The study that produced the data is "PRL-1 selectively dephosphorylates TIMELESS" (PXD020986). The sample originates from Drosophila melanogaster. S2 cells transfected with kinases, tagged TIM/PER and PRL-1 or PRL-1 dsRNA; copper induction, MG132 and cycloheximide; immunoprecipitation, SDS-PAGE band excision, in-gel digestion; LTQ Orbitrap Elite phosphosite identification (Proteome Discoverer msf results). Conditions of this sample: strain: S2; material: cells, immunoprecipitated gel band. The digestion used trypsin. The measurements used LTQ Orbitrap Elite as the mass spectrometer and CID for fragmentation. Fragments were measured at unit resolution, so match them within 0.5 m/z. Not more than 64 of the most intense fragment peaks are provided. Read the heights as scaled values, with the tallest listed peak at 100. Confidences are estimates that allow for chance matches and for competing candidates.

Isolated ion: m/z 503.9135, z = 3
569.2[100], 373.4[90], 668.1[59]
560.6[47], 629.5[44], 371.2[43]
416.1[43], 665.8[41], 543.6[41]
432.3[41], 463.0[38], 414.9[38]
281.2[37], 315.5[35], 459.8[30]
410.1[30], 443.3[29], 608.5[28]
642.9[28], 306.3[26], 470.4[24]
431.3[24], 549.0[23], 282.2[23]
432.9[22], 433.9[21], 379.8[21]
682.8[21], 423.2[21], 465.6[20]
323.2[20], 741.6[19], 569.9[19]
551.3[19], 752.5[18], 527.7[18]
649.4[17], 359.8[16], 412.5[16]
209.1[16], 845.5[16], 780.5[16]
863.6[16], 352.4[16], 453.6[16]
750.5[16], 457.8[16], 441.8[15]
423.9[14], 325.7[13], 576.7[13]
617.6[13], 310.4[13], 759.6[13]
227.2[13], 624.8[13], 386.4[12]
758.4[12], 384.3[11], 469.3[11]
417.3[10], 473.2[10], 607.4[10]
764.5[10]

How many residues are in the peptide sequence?
It contains 15 residues.

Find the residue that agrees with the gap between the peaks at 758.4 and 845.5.
Subtraction gives 87.1, which matches the residue mass of serine (S) (87.0).

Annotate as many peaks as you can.
373.4 = y3; 629.5 = y5; 315.5 = y5++; 758.4 = y6; 845.5 = y7; 642.9 = y13++; 608.5 = b7; 752.5 = b9; 569.2 = b12++; 560.6 = b12-H2O++

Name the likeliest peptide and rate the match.
* KPNGPGGGSEQQPEK | high, 99%

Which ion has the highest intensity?
The ion b12++ accounts for m/z 569.2: the first 12 residues (KPNGPGGGSEQQ), charge 2+.

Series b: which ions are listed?
b7, b9 and b12.